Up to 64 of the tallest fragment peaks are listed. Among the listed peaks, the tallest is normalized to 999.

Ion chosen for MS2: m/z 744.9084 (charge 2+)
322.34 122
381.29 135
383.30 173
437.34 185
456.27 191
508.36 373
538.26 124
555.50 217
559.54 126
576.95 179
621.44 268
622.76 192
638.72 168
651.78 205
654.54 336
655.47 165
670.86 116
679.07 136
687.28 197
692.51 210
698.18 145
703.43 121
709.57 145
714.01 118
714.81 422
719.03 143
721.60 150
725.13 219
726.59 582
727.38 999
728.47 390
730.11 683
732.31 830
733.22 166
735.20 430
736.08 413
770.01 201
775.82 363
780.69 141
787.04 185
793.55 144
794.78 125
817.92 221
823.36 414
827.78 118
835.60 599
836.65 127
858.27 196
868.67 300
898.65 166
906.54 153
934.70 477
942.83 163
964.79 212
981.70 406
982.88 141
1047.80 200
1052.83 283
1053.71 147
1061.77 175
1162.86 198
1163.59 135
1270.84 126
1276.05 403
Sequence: NVLDLVDVLADFR
Conf.: 99%
Molecular formula: C67H109N17O21 | Monoisotopic mass: 1487.7984 Da | Intensity explained: 33% | Bond coverage: 9 of 12 | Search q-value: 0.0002 | Species: Selaginella moellendorffii | Observed mass: 1487.802 Da | Stretches of unproven order: N1-V2, D7-V8, F12-R13
Explained peaks:
322.34 122 y2
381.29 135 unknown
383.30 173 unknown
437.34 185 y3
456.27 191 unknown
508.36 373 y4
538.26 124 unknown
555.50 217 b5
559.54 126 unknown
576.95 179 unknown
621.44 268 y5
622.76 192 unknown
638.72 168 y11++
651.78 205 unknown
654.54 336 b6
655.47 165 b6 isotope
670.86 116 unknown
679.07 136 unknown
687.28 197 unknown
692.51 210 unknown
698.18 145 unknown
703.43 121 unknown
709.57 145 unknown
714.01 118 unknown
714.81 422 unknown
719.03 143 unknown
721.60 150 unknown
725.13 219 unknown
726.59 582 unknown
727.38 999 unknown
728.47 390 unknown
730.11 683 unknown
732.31 830 unknown
733.22 166 unknown
735.20 430 unknown
736.08 413 unknown
770.01 201 unknown
775.82 363 unknown
780.69 141 unknown
787.04 185 unknown
793.55 144 unknown
794.78 125 unknown
817.92 221 unknown
823.36 414 unknown
827.78 118 unknown
835.60 599 y7
836.65 127 y7 isotope
858.27 196 unknown
868.67 300 b8
898.65 166 unknown
906.54 153 unknown
934.70 477 y8
942.83 163 unknown
964.79 212 b9-NH3
981.70 406 b9
982.88 141 b9 isotope
1047.80 200 y9
1052.83 283 b10
1053.71 147 b10 isotope
1061.77 175 unknown
1162.86 198 y10
1163.59 135 unknown
1270.84 126 unknown
1276.05 403 y11

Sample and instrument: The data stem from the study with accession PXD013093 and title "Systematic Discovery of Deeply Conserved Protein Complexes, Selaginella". Organism(s): Selaginella moellendorffii. The sample: run type: fraction series; material: green tissue; extract: native protein extract, size exclusion chromatography; fraction: SEC fraction 05. Proteins were digested with trypsin. Spectra were acquired on Orbitrap Fusion Lumos. Fragments were measured at unit resolution, so match them within 0.5 m/z.